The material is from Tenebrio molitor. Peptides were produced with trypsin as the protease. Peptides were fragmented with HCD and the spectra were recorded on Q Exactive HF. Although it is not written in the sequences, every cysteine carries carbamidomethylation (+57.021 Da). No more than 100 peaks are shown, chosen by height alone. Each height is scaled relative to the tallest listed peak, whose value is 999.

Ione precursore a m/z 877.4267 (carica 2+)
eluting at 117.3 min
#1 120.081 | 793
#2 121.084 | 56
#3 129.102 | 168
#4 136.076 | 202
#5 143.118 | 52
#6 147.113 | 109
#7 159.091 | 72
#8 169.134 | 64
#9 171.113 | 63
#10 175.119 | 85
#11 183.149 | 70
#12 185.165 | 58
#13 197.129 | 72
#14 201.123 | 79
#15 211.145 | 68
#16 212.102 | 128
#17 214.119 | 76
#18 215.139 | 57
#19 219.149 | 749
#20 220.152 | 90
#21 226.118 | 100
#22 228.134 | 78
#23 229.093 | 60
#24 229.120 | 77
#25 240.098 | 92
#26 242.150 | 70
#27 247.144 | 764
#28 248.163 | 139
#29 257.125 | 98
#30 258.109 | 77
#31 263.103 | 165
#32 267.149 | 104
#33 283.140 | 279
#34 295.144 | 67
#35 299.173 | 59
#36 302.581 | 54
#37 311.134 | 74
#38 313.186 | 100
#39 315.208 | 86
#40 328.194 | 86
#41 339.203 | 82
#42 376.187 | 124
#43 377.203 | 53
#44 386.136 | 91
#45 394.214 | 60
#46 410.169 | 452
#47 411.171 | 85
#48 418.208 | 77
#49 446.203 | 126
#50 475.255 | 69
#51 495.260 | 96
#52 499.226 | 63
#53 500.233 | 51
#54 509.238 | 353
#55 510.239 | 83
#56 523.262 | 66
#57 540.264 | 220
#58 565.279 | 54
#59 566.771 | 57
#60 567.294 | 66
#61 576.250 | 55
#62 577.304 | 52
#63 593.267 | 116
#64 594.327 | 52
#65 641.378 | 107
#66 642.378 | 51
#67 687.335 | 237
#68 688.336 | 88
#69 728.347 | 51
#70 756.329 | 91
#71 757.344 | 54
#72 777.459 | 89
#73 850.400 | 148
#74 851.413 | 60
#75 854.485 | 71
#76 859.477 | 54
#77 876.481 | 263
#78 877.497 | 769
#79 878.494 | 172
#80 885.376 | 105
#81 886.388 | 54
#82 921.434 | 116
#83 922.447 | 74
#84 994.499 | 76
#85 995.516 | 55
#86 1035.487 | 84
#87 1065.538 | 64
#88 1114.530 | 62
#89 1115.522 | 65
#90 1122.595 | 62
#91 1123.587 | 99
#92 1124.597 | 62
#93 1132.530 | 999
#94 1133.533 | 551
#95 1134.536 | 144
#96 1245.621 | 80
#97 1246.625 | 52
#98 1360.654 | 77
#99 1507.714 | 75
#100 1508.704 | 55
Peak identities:
147.113,y1+
248.163,y2+
377.203,y3+
540.264,y4+
687.335,y5+
850.400,y6+
921.434,y7+
1035.487,y8+
1132.530,y9+
566.771,y9++
1245.621,y10+
1360.654,y11+
1507.714,y12+
247.144,b2+
394.214,b3+
509.238,b4+
129.102,y1-H2O+
1114.530,y9-H2O+
1115.522,y9-NH3+
219.149,a2+
183.149,int. IP-CO
201.123,int. DI-CO
211.145,int. IP
212.102,int. PN
229.120,int. DI
263.103,int. FD
267.149,int. FF-CO
283.140,int. PNA
295.144,int. FF
376.187,int. FDI
410.169,int. FFD
446.203,int. PNAY
120.081,F immonium
136.076,Y immonium
121.084,F immonium 13C
220.152,a2+ 13C
411.171,int. FFD 13C
510.239,b4+ 13C
688.336,y5+ 13C
1133.533,y9+ 13C
1134.536,y9+ 13C2
1246.625,y10+ 13C
What it could be:
1. VFFDIPNAYFYETK - secure
Modified residues: none | Formula: C87H116N16O23 | Calculated mass: 1752.8399 Da | Stretches of unproven order: V1-F2
Likely interfering peptide: GGVVVNIASILGLQELAGCPIYVGTK/3 at m/z 876.82, with b3+ 214.119, b4+ 313.186, y9+ 994.499, y10+ 1065.538